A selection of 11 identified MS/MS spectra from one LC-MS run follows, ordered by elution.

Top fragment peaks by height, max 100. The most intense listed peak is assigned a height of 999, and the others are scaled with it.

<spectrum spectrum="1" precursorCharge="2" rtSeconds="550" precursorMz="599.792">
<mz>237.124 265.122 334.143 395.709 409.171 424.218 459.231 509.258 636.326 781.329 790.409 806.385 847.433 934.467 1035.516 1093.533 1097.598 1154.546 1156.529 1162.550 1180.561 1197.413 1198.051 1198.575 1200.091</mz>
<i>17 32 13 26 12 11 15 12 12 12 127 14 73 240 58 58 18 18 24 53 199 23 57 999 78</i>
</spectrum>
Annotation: y6 (636.326), y8 (790.409), y8^2 (395.709), y9 (847.433), y9^2 (424.218), y10 (934.467), y11 (1035.516), b2 (265.122), b4 (409.171), b8 (806.385), b11 (1093.533), y11-18^2 (509.258), b3-18 (334.143), a2 (237.124), prec (1198.575)
Putative IDs:
1. YTSGPGSRISSS (prob. 99%)
Protein's organism: Homo sapiens
Neutral mass: 1197.569 Da

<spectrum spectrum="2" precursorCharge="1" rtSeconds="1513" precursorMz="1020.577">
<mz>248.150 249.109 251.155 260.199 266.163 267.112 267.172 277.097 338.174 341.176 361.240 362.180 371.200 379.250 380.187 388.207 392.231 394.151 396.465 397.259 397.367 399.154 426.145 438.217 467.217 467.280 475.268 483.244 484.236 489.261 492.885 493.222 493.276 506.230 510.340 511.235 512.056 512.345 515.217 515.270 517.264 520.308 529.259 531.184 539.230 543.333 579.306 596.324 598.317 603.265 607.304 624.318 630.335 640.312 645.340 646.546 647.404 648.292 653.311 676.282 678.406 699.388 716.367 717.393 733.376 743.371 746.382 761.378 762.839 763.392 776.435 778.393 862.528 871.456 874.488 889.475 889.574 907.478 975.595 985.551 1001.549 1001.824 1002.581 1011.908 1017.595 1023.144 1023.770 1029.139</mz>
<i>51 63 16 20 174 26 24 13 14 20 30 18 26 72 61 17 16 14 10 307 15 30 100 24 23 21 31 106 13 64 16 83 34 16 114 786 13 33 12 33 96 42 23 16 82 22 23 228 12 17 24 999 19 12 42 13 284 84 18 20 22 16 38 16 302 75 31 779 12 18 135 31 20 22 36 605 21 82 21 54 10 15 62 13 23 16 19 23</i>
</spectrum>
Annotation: y2 (260.199), y3 (397.259), y4 (510.340), y5 (647.404), y6 (776.435), y7 (907.478), b4 (511.235), b5 (624.318), b6 (761.378), b7 (889.475), y3-18 (379.250), b4-18 (493.222), b6-18 (743.371), b7-18 (871.456), a4 (483.244), a5 (596.324), a6 (733.376), prec-18 (1002.581), internal HI (251.155), internal HK (266.163), internal EH (267.112), internal HIH (388.207)
Putative IDs:
1. LMEHIHKL (prob. 99%)
Protein's organism: Homo sapiens
Neutral mass: 1019.570 Da

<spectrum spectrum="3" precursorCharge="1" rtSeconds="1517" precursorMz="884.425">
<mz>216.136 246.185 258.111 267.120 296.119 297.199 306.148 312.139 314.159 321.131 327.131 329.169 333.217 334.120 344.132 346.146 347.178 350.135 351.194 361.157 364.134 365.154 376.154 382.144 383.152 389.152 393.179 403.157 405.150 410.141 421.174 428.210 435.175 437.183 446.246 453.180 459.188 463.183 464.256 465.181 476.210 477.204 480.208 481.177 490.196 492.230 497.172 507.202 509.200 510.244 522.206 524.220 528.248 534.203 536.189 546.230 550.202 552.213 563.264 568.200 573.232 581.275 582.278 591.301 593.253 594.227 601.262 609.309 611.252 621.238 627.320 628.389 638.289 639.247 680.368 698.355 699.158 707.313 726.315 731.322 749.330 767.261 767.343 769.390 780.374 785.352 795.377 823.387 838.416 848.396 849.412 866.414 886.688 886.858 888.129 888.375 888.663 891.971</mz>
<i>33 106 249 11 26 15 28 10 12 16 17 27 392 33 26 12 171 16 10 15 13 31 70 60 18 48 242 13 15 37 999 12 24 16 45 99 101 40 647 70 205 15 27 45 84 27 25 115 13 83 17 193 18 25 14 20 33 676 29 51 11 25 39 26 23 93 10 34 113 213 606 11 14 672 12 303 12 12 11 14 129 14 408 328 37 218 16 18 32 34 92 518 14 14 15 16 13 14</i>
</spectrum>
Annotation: y2 (246.185), y3 (333.217), y4 (464.256), y5 (627.320), y6 (698.355), y7 (769.390), b3 (258.111), b4 (421.174), b5 (552.213), b6 (639.247), b7 (767.343), y4-18 (446.246), y5-18 (609.309), b4-18 (403.157), b5-18 (534.203), b6-18 (621.238), b7-18 (749.330), a4 (393.179), a5 (524.220), a6 (611.252), prec-18 (866.414), internal SK (216.136), internal AAY (306.148), internal MSK-18 (329.169), internal MSK (347.178), internal YMS-18 (364.134), internal YMS (382.144), internal AAYM (437.183), internal AYMS (453.180), internal YMSK (510.244), internal YMS isotope (383.152)
Putative IDs:
1. DAAYMSKV (prob. 99%)
Protein's organism: Homo sapiens
Neutral mass: 883.418 Da

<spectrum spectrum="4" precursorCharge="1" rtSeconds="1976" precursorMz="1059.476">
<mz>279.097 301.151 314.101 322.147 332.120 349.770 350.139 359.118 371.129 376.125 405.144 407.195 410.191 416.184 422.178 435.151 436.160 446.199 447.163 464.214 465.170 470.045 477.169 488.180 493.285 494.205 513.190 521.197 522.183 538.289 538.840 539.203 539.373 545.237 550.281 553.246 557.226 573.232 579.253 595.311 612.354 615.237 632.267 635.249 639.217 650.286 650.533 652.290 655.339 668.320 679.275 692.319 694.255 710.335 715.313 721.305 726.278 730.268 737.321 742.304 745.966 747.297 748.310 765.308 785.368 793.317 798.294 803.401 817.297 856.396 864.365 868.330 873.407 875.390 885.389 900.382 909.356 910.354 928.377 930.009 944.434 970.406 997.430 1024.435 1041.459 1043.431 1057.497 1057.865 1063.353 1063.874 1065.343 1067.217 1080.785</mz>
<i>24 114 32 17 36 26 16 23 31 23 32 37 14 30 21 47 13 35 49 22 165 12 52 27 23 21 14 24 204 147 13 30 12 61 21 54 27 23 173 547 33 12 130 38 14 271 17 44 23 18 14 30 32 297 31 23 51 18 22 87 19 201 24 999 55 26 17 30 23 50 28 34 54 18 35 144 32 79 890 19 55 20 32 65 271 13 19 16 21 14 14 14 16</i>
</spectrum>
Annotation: y3 (410.191), y4 (538.289), y5 (595.311), y6 (710.335), y7 (873.407), y8 (944.434), b3 (350.139), b4 (465.170), b5 (522.183), b6 (650.286), b7 (765.308), b8 (928.377), y6-18 (692.319), y7-17 (856.396), b4-18 (447.163), b6-18 (632.267), b7-18 (747.297), b8-18 (910.354), a3 (322.147), a7 (737.321), a8 (900.382), prec-18 (1041.459), internal YD (279.097), internal DGK (301.151), internal KDY (407.195), internal DGKD (416.184), internal YDGK (464.214), b7-18 isotope (748.310)
Putative IDs:
1. DAYDGKDYI (prob. 99%)
Protein's organism: Homo sapiens
Neutral mass: 1058.469 Da

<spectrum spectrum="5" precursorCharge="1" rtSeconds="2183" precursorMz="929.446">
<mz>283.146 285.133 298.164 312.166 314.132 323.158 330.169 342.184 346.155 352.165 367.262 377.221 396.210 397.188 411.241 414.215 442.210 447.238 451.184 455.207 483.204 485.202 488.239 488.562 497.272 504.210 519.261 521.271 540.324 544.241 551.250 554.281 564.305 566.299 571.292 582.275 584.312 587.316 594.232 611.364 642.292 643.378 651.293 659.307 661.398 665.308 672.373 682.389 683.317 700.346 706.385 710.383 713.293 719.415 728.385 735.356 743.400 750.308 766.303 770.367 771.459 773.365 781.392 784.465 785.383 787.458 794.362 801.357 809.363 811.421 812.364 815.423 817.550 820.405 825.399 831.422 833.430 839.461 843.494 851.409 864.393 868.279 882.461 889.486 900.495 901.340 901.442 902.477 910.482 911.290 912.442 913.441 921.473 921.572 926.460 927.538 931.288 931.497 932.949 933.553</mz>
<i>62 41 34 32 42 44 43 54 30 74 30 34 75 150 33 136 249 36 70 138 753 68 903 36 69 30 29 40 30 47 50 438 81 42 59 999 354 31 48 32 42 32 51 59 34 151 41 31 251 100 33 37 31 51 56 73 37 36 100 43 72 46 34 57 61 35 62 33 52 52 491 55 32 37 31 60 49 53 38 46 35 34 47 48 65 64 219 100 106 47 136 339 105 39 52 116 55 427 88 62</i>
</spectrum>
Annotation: y4 (447.238), y5 (584.312), b3 (346.155), b4 (483.204), b5 (582.275), b6 (683.317), b7 (812.364), y3-18 (330.169), y5-18 (566.299), b6-18 (665.308), b7-18 (794.362), a4 (455.207), a5 (554.281), prec-17 (912.442), internal VDH (352.165)
Putative IDs:
1. MVDHVTEV (prob. 98%)
Protein's organism: Homo sapiens
Neutral mass: 928.439 Da

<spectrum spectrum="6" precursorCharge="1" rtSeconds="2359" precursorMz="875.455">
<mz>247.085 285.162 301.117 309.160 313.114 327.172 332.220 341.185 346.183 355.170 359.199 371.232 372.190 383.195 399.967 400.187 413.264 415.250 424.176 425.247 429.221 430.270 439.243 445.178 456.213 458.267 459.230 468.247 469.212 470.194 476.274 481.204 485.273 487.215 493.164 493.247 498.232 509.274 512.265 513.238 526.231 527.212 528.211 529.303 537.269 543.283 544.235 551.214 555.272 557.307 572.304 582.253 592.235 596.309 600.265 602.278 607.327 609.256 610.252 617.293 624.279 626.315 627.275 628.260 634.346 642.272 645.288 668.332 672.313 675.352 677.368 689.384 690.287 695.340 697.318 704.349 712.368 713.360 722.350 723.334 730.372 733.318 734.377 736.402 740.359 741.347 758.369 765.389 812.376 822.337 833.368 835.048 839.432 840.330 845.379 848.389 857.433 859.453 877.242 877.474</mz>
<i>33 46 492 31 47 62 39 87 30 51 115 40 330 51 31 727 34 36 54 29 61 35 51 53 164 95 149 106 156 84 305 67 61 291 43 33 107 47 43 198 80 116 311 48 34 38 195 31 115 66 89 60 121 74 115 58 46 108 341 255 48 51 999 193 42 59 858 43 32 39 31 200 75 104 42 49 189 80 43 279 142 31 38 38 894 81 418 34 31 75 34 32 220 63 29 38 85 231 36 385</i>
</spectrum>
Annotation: y3 (332.220), y5 (476.274), y7 (689.384), b3 (301.117), b4 (400.187), b5 (487.215), b6 (544.235), b7 (645.288), b8 (758.369), y4-18 (371.232), y5-18 (458.267), b5-18 (469.212), b5-17 (470.194), b6-18 (526.231), b6-17 (527.212), b7-18 (627.275), b7-17 (628.260), b8-18 (740.359), b8-17 (741.347), a4 (372.190), a7 (617.293), a8 (730.372), prec-18 (857.433), internal ANV (285.162), internal SGTL (359.199)
Putative IDs:
1. DANVSGTLV (prob. 99%)
Protein's organism: Homo sapiens
Neutral mass: 874.448 Da

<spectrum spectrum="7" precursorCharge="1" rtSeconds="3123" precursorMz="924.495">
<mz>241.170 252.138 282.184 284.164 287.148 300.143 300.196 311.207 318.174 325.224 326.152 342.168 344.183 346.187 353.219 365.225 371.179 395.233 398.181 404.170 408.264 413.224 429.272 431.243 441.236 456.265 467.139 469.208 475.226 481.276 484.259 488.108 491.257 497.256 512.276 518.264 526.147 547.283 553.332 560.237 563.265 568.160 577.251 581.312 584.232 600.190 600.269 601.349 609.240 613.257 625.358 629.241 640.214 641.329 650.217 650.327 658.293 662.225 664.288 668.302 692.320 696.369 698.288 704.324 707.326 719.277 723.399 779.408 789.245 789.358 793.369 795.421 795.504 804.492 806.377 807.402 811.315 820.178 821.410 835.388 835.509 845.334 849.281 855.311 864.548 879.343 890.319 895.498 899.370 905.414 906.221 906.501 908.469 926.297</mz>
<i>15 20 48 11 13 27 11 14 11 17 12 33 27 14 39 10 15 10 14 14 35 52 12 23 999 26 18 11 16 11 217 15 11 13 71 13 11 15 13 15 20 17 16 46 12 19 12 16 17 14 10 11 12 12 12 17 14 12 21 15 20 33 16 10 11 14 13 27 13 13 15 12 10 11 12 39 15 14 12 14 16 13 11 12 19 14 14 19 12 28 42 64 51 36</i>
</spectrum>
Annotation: y3 (344.183), y4 (441.236), y5 (512.276), y6 (625.358), b3 (300.143), b4 (413.224), b5 (484.259), b6 (581.312), b8 (807.402), a5 (456.265), a8 (779.408), internal PAL (282.184), internal PALA (353.219)
Putative IDs:
1. MPALAPPEV (prob. 99%)
Protein's organism: Homo sapiens
Neutral mass: 923.488 Da

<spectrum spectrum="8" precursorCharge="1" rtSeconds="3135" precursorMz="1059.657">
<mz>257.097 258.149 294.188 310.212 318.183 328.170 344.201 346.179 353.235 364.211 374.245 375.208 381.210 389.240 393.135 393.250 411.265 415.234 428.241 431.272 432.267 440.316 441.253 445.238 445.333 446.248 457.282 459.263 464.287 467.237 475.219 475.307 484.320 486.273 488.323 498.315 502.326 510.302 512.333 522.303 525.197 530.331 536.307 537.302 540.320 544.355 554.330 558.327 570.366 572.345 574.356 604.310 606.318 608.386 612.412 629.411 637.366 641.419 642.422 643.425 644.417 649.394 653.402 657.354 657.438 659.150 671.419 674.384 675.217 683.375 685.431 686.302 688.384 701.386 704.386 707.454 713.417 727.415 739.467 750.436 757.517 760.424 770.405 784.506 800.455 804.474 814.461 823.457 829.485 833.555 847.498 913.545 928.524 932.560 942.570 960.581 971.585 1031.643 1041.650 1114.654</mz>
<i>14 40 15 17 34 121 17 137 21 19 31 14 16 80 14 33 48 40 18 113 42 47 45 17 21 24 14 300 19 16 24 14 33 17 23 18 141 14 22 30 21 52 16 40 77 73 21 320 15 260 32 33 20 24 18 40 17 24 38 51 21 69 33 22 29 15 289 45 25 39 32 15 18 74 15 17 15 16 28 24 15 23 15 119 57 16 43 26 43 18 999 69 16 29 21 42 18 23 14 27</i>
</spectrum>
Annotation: y3 (389.240), y4 (502.326), y5 (649.394), y6 (750.436), y7 (847.498), y8 (960.581), b3 (310.212), b4 (411.265), b5 (558.327), b6 (671.419), b7 (784.506), b8 (913.545), y2-18 (258.149), y4-18 (484.320), y7-18 (829.485), y8-18 (942.570), b4-18 (393.250), b5-18 (540.320), b6-18 (653.402), a5 (530.331), a6 (643.425), prec-18 (1041.650), internal PTF-18 (328.170), internal PTF (346.179), internal FIL (374.245), internal LPTF (459.263), internal PTFIL (572.345), internal PTFILE (701.386)
Putative IDs:
1. VLPTFILEK (prob. 99%)
Neutral mass: 1058.650 Da

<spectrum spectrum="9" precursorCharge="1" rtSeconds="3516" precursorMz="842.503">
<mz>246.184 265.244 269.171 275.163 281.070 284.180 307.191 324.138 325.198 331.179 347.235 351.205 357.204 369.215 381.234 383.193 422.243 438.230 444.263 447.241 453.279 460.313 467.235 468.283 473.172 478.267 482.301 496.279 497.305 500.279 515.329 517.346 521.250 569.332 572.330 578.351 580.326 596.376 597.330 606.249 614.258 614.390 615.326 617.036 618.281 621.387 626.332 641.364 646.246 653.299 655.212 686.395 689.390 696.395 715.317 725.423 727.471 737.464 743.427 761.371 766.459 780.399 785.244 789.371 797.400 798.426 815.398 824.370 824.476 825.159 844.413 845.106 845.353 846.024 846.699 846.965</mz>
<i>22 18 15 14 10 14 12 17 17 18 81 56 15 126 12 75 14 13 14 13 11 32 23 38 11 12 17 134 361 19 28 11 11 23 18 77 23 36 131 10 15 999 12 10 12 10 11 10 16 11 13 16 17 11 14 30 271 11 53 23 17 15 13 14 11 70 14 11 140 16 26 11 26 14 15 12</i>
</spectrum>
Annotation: y2 (246.184), y3 (347.235), y4 (460.313), y5 (517.346), y6 (614.390), y7 (727.471), b4 (383.193), b5 (496.279), b6 (597.330), b7 (725.423), y6-18 (596.376), b5-18 (478.267), a5 (468.283), a6 (569.332), prec-18 (824.476), internal PGIT (369.215), internal PGITK (497.305)
Putative IDs:
1. DLPGITKV (prob. 99%)
Neutral mass: 841.496 Da

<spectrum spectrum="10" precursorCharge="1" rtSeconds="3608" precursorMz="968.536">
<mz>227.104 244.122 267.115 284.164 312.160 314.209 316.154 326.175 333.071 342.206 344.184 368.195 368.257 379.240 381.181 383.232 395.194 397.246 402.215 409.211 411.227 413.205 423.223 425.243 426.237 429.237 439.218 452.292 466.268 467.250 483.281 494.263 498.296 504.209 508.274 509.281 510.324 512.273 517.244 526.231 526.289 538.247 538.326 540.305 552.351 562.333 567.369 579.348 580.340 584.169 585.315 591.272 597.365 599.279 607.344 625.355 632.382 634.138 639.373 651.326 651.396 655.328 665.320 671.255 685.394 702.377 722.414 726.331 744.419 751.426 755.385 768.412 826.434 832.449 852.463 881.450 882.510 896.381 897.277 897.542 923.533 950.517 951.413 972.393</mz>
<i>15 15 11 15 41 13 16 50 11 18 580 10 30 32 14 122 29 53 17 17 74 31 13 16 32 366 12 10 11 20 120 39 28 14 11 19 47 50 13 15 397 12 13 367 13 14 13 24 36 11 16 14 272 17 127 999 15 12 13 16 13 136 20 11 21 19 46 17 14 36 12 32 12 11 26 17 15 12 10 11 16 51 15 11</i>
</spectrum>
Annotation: y3 (344.184), y5 (540.305), y6 (655.328), y7 (768.412), b3 (314.209), b4 (429.237), b5 (526.289), b6 (625.355), b7 (722.414), y3-18 (326.175), y4-18 (425.243), b4-18 (411.227), b5-18 (508.274), b6-18 (607.344), a5 (498.296), a6 (597.365), prec-18 (950.517), internal PE (227.104), internal DPV (312.160), internal LLD (342.206), internal DPVP (409.211), internal PVPE (423.223)
Putative IDs:
1. SLLDPVPEV (prob. 99%)
Protein's organism: Homo sapiens
Neutral mass: 967.529 Da

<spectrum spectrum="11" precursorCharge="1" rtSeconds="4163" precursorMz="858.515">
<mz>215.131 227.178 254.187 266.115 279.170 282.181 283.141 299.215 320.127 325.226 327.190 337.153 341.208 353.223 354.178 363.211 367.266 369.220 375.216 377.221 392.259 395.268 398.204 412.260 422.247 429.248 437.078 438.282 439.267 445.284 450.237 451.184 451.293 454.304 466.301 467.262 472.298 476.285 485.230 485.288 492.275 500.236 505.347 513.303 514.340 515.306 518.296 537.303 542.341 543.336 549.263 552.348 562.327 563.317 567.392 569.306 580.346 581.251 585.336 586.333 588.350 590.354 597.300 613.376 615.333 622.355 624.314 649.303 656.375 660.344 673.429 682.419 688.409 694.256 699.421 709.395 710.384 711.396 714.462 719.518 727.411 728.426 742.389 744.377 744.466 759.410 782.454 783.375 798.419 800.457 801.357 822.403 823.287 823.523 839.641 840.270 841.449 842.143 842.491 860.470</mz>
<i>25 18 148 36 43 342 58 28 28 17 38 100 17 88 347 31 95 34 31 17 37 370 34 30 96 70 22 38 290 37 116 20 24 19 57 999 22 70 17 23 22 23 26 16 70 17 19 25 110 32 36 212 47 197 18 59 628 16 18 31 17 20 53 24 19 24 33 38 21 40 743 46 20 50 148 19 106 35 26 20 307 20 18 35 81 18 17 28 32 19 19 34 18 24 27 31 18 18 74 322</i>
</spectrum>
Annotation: y2 (279.170), y3 (392.259), y6 (673.429), y7 (744.466), b3 (283.141), b4 (354.178), b5 (467.262), b6 (580.346), b7 (727.411), b4-17 (337.153), b5-17 (450.237), b6-17 (563.317), b7-17 (710.384), a5 (439.267), a6 (552.348), a7 (699.421), internal II (227.178), internal PAI (282.181), internal APAI (353.223), internal PAII (395.268), internal AIIF (445.284), internal PAIIF (542.341), internal PAIIF isotope (543.336), b7-17 isotope (711.396), b7 isotope (728.426)
Putative IDs:
1. NAPAIIFI (prob. 99%)
Neutral mass: 857.508 Da

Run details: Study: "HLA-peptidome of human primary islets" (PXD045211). Material from Homo sapiens was analysed. The study asks how interferon-alpha changes the HLA class I peptide repertoire presented by pancreatic beta cells, relevant to type 1 diabetes. This dataset holds the validation arm: HLA-I-bound peptides eluted from untreated primary human islet preparations from two non-diabetic donors, each injected twice. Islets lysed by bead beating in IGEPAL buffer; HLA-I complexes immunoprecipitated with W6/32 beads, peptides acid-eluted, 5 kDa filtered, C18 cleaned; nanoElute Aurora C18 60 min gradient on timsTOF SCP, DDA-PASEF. Recorded for this sample: material: pancreatic islets; clinical group: non-diabetic donor; treatment: none (untreated); extract: HLA class I-bound peptides (W6/32 immunoprecipitation). No enzymatic digestion preceded the measurement of these peptides. Tandem mass spectra were obtained on timsTOF SCP.